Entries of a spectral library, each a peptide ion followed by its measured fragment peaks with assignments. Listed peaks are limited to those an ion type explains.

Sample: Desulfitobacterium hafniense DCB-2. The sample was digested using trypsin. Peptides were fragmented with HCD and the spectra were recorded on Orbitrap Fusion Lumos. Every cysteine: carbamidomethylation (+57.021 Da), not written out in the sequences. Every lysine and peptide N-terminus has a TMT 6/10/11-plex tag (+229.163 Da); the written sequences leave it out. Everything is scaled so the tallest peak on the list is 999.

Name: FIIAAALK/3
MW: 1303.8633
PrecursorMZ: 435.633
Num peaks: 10
120.082 164 imm(F)
230.172 553 whole tag
376.280 999 y1
377.243 291 b1
489.365 391 y2
490.327 634 b2
560.403 201 y3
603.412 343 b3
674.450 324 b4
745.489 118 b5
Probability: 99%